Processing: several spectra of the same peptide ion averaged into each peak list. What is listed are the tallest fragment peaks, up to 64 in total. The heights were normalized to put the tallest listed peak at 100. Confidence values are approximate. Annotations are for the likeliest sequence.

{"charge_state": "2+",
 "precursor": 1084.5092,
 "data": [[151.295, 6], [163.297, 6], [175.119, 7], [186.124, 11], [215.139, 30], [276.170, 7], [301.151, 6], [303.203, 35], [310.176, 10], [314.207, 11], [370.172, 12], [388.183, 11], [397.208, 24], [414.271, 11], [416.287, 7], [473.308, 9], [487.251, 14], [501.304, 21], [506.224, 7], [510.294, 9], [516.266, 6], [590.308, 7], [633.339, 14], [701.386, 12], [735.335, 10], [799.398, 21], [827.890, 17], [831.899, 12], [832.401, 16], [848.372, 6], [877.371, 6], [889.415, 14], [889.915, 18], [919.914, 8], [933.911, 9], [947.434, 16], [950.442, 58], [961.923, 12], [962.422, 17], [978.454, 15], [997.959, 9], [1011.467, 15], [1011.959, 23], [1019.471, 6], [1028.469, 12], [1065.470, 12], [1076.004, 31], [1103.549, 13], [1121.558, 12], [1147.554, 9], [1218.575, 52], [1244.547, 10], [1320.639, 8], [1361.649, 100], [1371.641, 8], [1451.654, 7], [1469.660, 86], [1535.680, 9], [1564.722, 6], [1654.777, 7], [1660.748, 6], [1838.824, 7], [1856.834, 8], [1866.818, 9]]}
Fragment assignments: 276.170 [b2], 303.203 [y3], 416.287 [y4], 473.308 [y5], 506.224 [b4], 633.339 [y6], 831.899 [y15^2], 832.401 [y15^2 M+1], 848.372 [b7], 889.415 [y16^2], 889.915 [y16^2 M+1], 950.442 [y9], 961.923 [b17^2], 962.422 [b17^2 M+1], 1065.470 [y10], 1076.004 [precursor-17^2], 1103.549 [b9], 1218.575 [b10], 1320.639 [y12], 1535.680 [b13]
Interpretation: FKDDVNEVRN(deam)GMEC(cam)GIGVK, confident, 98%
Modified residues: deamidation on N10 and carbamidomethylation on C14 | Explained intensity: 35% | Bonds covered: 11 of 18 | From protein: Translation initiation factor IF-2 (infB, P0A705) | Taxon: Escherichia coli | Order taken from the database: F1-K2, V5-E7, V8-R9, G11-E13, V18-K19

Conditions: Sample: Escherichia coli. Fragmentation method: HCD.